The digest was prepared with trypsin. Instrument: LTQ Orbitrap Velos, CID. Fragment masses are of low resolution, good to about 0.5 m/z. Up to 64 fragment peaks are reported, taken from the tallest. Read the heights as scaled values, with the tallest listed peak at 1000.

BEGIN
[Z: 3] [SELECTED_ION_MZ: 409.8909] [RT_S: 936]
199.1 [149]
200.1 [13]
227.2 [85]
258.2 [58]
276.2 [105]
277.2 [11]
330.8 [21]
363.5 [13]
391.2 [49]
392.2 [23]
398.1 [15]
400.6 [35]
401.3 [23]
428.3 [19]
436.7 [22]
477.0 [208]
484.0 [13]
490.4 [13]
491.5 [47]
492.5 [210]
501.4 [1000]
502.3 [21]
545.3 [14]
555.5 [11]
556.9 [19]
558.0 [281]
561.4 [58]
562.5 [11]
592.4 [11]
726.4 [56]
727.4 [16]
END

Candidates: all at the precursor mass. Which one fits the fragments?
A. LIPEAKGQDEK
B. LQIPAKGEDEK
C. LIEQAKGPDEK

C, namely LIEQAKGPDEK.

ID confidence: confident, 99%
Ions assigned: y9++ (501.4), y10++ (558.0), y9-H2O++ (492.5), b9++ (477.0), a2 (199.1), y2 (276.2), b2 (227.2), y2-H2O (258.2), y7-H2O (726.4), y3 (391.2), y8++ (436.7), y7-H2O isotope (727.4)